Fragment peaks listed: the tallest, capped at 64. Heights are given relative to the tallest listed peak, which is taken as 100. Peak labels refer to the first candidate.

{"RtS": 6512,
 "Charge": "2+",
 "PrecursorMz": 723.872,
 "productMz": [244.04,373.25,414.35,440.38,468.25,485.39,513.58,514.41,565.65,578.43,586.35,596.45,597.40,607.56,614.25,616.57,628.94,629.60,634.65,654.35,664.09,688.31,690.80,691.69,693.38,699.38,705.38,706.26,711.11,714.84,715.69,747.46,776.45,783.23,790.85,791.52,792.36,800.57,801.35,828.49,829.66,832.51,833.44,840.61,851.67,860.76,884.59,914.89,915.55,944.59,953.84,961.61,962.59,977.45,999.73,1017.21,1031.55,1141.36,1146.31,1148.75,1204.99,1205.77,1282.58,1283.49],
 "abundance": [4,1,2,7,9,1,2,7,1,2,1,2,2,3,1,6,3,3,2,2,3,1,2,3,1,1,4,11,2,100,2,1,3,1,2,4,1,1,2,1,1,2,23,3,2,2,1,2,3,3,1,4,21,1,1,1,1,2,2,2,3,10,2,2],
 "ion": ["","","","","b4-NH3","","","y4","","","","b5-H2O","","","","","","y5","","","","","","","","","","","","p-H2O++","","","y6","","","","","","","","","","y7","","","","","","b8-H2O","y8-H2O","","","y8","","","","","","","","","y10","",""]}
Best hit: QIGWEGFDTFLK(+6) [firm, 99%]
Modified residues: a heavy SILAC label on K12
Monoisotopic mass: 1445.7286 Da
Intensity explained: 60%
Backbone bonds with an ion: 6 of 11
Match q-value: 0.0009
Order taken from the database: Q1-I2, G3-W4, T9-K12

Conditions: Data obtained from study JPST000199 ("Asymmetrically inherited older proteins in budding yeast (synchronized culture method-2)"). Organism(s): Saccharomyces cerevisiae. Sample conditions: run type: fraction series; material: daughter cells; time: one synchronized cell cycle from virgin G1 cells; fraction: 4. The peptides result from digestion with trypsin. Run on LTQ Orbitrap. Expect fragment mass errors of up to 0.5 m/z.